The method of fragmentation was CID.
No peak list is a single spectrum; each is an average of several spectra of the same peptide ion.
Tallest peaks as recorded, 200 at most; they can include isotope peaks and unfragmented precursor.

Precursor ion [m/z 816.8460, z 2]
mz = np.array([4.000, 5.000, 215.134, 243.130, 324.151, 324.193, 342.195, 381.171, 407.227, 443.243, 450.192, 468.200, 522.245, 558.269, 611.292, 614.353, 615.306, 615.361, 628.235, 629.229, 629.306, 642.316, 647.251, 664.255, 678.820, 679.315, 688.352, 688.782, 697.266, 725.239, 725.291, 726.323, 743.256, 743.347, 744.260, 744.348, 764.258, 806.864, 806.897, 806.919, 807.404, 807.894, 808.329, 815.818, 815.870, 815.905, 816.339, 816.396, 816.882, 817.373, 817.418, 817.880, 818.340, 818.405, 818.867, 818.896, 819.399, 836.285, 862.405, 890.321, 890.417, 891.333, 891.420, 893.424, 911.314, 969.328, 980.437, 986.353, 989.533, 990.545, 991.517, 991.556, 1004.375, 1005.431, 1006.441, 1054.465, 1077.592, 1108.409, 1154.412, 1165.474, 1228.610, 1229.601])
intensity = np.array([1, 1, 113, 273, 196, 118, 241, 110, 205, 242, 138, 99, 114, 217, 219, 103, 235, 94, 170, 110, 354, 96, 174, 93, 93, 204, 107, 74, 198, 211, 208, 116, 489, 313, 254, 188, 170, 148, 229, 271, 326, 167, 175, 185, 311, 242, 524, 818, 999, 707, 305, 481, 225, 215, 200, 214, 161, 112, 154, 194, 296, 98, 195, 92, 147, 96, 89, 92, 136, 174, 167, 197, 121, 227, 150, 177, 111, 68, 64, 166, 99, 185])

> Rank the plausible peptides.
ELVTDANFDC(+57.02)SGTGF
ID confidence: firm

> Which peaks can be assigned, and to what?
215.134 a2, 243.130 b2, 324.151 y3, 342.195 b3, 381.171 y4, 443.243 b4, 450.192 y5-H2O, 468.200 y5, 558.269 b5, 611.292 b6-H2O, 628.235 y6, 629.229 y6 isotope, 629.306 b6, 725.239 y7-H2O, 726.323 b7-NH3, 743.256 y7, 743.347 b7, 744.260 y7 isotope, 744.348 b7 isotope, 808.329 prec-NH3 2+, 890.321 y8, 890.417 b8, 891.333 y8 isotope, 891.420 b8 isotope, 986.353 y9-H2O, 1004.375 y9, 1005.431 b9, 1006.441 b9 isotope, 1165.474 b10